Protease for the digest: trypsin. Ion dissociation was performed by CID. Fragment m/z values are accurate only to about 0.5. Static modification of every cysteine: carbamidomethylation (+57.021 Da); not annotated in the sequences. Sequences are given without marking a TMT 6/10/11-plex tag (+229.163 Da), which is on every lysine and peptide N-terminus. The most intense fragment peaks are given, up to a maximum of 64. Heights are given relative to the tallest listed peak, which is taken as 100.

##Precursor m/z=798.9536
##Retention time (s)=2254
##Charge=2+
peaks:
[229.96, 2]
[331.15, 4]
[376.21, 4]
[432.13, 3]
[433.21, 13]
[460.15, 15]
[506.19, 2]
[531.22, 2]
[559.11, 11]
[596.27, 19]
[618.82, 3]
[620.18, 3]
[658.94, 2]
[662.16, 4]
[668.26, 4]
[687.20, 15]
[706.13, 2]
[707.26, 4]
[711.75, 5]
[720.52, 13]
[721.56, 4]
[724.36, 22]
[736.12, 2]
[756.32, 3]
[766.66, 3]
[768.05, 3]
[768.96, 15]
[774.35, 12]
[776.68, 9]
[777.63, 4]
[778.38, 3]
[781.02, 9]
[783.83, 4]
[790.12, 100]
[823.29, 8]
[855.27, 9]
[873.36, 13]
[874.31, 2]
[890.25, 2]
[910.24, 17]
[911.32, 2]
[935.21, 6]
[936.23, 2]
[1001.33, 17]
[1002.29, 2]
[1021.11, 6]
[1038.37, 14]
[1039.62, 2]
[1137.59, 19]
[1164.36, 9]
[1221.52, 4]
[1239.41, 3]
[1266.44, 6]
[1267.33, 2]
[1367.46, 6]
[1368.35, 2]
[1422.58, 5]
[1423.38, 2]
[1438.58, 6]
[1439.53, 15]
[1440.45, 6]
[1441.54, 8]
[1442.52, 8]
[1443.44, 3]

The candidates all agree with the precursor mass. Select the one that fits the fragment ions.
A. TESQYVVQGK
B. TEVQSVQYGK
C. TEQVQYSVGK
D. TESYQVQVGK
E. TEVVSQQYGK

B, which is TEVQSVQYGK.

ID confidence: almost certain, 99%
Marked peaks: 331.15 is b1, 376.21 is y1, 432.13 is a2, 433.21 is y2, 460.15 is b2, 531.22 is a3, 559.11 is b3, 596.27 is y3, 687.20 is b4, 707.26 is y4-NH3, 724.36 is y4, 756.32 is b5-H2O, 774.35 is b5, 790.12 is p-H2O^2+, 823.29 is y5, 855.27 is b6-H2O, 873.36 is b6, 874.31 is b6 13C, 910.24 is y6, 911.32 is y6 13C, 1001.33 is b7, 1002.29 is b7 13C, 1038.37 is y7, 1137.59 is y8, 1164.36 is b8, 1221.52 is b9, 1266.44 is y9, 1267.33 is y9 13C